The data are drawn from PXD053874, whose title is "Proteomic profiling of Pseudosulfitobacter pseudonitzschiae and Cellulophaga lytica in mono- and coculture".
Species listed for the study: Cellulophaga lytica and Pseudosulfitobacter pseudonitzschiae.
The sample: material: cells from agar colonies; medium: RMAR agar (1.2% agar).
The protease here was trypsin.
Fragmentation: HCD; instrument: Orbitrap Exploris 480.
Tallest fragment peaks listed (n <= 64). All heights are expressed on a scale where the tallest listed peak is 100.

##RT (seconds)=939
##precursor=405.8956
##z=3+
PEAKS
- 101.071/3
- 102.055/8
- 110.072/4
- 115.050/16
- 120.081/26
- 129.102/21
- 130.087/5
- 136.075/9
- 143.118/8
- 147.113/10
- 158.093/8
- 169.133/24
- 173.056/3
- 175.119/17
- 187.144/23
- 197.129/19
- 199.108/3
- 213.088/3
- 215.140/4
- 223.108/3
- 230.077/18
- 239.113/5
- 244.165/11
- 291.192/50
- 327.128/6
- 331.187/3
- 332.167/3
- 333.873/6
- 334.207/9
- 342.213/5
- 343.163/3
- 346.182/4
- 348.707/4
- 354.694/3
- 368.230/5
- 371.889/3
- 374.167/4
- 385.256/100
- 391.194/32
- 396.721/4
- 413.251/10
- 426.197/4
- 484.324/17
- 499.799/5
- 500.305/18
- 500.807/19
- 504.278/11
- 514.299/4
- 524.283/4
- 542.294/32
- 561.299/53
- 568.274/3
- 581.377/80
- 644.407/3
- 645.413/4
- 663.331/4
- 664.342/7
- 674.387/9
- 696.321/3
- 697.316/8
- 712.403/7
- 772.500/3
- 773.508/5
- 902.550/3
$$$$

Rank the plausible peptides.
KAAAAELGISER
Estimated confidence: 0.99
Next best: none close

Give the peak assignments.
y5 (561.30) | y3 (391.19) | b6 (542.29) | y1 (175.12) | y4 (504.28) | b5 (413.25) | y6 (674.39) | y1-NH3 (158.09) | Imm-E (102.06) | b8 (712.40) | b4 (342.21) | b6-H2O (524.28) | a6 (514.30) | y3-NH3 (374.17) | internal AAAE (343.16)
Looks chimeric with: GGDPVPLR [z=2] - b2 (115.05) | b3 (230.08) | b4 (327.13) | y3 (385.26) | b5 (426.20) | y4 (484.32) | y5 (581.38)